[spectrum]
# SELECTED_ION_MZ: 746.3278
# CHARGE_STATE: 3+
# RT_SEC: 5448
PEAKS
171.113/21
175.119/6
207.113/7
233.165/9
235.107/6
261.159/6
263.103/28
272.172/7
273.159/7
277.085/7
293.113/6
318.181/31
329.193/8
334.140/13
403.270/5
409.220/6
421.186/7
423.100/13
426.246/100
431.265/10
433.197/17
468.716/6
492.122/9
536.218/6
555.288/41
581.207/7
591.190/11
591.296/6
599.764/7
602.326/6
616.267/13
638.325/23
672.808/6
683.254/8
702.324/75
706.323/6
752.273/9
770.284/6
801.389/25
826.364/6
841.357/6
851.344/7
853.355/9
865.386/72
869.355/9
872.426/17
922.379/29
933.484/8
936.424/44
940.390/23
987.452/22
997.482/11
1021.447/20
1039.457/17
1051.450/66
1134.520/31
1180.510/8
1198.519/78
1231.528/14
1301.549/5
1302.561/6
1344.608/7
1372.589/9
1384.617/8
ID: AVFLC[+57.0215]DM[+15.9949]SVFDAYM[+15.9949]EPGPR - 0.99
Chemical formula: C98H145N23O31S3 | Calculated mass: 2235.9639 Da | Error: -1.0 ppm | Share of listed intensity explained: 86% | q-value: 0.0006 | Protein: Carbohydrate sulfotransferase 4 (CHST4, Q8NCG5) | Residues: 100-118 | Residues whose order the peaks leave open: A1-V2
Fragment ions: 175.119 y(1), 272.172 y(2), 329.193 y(3), 426.246 y(4), 555.288 y(5), 702.324 y(6), 865.386 y(7), 433.197 y(7)++, 936.424 y(8), 468.716 y(8)++, 1051.450 y(9), 1198.519 y(10), 599.764 y(10)++, 1384.617 y(12), 171.113 b(2), 318.181 b(3), 431.265 b(4), 591.296 b(5), 706.323 b(6), 853.355 b(7), 940.390 b(8), 1039.457 b(9), 1301.549 b(11), 1372.589 b(12), 409.220 y(4)-NH3, 638.325 y(6)-CH4SO, 801.389 y(7)-CH4SO, 872.426 y(8)-CH4SO, 987.452 y(9)-CH4SO, 1134.520 y(10)-CH4SO, 1180.510 y(10)-H2O, 922.379 b(8)-H2O, 1021.447 b(9)-H2O, 403.270 a(4), 207.113 AY-CO internal, 233.165 FL-CO internal, 235.107 AY internal, 261.159 FL internal, 263.103 FD internal, 277.085 M[+15.9949]E internal, 334.140 FDA internal, 423.100 C[+57.0215]DM[+15.9949] internal, 536.218 FLC[+57.0215]D internal, 1302.561 b(11) M+1

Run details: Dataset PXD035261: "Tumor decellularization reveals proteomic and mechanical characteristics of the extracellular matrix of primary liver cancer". Material from Homo sapiens was analysed. Cleavage enzyme: trypsin. How were the spectra acquired? On Orbitrap Fusion Lumos, using HCD.